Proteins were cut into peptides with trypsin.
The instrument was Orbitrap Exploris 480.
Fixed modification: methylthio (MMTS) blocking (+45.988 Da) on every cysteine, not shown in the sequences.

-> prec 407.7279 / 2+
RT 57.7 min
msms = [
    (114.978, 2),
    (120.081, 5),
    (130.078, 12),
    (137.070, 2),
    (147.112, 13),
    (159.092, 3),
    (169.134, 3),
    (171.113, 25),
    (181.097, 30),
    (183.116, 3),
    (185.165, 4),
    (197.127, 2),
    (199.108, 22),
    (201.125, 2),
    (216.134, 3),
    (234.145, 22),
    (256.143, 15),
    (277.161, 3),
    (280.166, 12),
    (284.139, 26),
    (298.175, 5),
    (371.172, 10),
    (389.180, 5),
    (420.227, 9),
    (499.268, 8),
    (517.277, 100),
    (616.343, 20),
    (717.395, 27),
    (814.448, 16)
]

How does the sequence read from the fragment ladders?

The neutral mass calculated from the precursor m/z 407.7279 and charge 2+ is 813.441 Da.

y ions in order from the C-terminus, measured from water plus a proton (19.018):
y1 147.112: +128.094 = K
y2 234.145: +87.033 = S
y3 420.227: +186.082 = W
y4 517.277: +97.050 = P
y5 616.343: +99.066 = V
y6 717.395: +101.052 = T
Whole peptide (MH+) minus the last y ion: 97.05 = P

Here is the b series, read from the N-terminus and starting from a proton (1.007):
b2 199.108: +198.101 = perhaps P + T (order unknown)
b3 298.175: +99.067 = V

Match = PTVPWSK, mass (calc.) = 813.438 Da.

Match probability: 0.99
Annotation: 147.112 y1, 159.092 W immonium, 169.134 internal VP-CO, 171.113 a2, 181.097 b2-H2O, 197.127 internal VP, 199.108 b2, 201.125 internal TV, 216.134 y2-H2O, 234.145 y2, 256.143 internal PW-CO, 280.166 b3-H2O, 284.139 internal PW, 298.175 b3, 371.172 internal PWS, 420.227 y3, 499.268 y4-H2O, 517.277 y4, 616.343 y5, 717.395 y6, 814.448 p